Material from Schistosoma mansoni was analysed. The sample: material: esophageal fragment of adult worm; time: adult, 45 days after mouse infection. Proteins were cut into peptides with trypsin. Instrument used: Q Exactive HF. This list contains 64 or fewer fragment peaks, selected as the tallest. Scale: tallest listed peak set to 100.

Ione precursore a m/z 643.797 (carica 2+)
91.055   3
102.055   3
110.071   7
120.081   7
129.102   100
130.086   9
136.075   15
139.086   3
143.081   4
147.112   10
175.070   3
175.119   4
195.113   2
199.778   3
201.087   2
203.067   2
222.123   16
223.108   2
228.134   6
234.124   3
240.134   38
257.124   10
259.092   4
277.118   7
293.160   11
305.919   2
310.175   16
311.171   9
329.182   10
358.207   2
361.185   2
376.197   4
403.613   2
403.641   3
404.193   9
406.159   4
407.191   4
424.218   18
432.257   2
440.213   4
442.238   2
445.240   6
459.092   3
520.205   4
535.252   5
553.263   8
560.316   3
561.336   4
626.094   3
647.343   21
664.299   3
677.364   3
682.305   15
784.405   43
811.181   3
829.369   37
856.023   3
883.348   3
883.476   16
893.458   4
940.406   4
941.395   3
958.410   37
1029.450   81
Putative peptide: EKAEFEENYK
How sure: 0.99
Molecular formula: C57H83N13O21
Cleavages seen: 8 of 9
Source protein: Hsp90 chaperone protein kinase-targeting subunit (G4LZY4)
Protein's organism: Schistosoma mansoni
Neutral mass: 1285.579 Da
Peak annotations: a1 102.055 | F immonium 120.081 | y1-H2O 129.102 | y1-NH3 130.086 | Y immonium 136.075 | y1 147.112 | internal AE 201.087 | b2-H2O 240.134 | internal EE 259.092 | internal EF 277.118 | y2 310.175 | b3-H2O 311.171 | b3 329.182 | internal EFE 406.159 | y3-NH3 407.191 | y3 424.218 | b4-H2O 440.213 | internal FEEN 520.205 | y4-H2O 535.252 | y4 553.263 | y5 682.305 | y6 829.369 | y7-H2O 940.406 | y7 958.410 | y8 1029.450
Likely co-fragmented peptide: AANFVHSQAVSR/2 at m/z 643.83, with b2 143.081 | y1 175.119 | b3 257.124 | b4 404.193 | y4 432.257 | y5 560.316 | y6 647.343 | y7 784.405 | y8 883.476